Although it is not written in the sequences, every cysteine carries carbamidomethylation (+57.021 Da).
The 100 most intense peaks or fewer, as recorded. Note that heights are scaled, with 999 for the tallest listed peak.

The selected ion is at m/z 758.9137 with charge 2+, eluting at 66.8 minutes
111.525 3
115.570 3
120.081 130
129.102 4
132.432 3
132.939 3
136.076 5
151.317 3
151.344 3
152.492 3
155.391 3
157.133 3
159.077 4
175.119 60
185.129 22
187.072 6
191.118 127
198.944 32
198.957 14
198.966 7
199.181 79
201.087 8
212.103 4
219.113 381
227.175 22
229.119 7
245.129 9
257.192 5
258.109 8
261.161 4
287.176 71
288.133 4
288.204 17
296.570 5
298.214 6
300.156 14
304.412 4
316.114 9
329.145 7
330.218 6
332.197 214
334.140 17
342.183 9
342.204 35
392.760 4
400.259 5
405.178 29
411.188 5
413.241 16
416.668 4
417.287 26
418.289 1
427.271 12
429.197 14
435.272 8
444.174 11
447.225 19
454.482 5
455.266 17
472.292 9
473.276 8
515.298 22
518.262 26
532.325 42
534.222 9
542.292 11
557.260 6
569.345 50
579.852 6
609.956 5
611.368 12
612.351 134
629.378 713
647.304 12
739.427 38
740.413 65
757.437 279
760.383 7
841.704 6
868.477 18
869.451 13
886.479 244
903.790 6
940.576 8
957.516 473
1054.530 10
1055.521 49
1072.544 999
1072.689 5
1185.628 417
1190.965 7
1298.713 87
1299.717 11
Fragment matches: 175.119 y1, 288.204 y2, 435.272 y3, 532.325 y4, 629.378 y5, 886.479 y7, 957.516 y8, 1072.544 y9, 1185.628 y10, 1298.713 y11, 219.113 b2, 332.197 b3, 515.298 y4-NH3, 612.351 y5-NH3, 740.413 y6-NH3, 868.477 y7-H2O, 869.451 y7-NH3, 1054.530 y9-H2O, 1055.521 y9-NH3, 427.271 b4-H2O, 191.118 a2, 157.133 int AL-CO, 159.077 int DA-CO, 185.129 int AL, 187.072 int DA, 199.181 int LI-CO, 201.087 int AE, 227.175 int LI, 229.119 int ID, 245.129 int PF, 258.109 int EQ, 261.161 int FI, 298.214 int ALI, 300.156 int IDA, 316.114 int DAE, 329.145 int AEQ, 342.183 int PPF, 342.204 int LID, 413.241 int ALID, 429.197 int IDAE, 444.174 int DAEQ, 455.266 int PPFI, 120.081 Imm-F, 1299.717 y11 M+1
Suggested sequence: FALIDAEQPPFIR
Conf.: 99%
Runners-up: n/a
Modifications: none
Backbone bonds with an ion: 10 of 12
From protein: Flagellar assembly factor FliW (fliW, A0A0B7GXC3)
Protein positions: 34-46
Neutral mass: 1515.813 Da
Order not shown by the fragments: F1-A2, E7-Q8

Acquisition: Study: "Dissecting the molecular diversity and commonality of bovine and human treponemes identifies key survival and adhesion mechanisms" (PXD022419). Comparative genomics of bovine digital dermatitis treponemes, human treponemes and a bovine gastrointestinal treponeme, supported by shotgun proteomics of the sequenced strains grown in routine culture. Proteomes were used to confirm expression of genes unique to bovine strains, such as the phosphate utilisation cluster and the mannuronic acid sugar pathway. Experimental condition: organism: Treponema phagedenis; material: cell pellet. Peptides were produced with trypsin as the protease. Instrument = Q Exactive.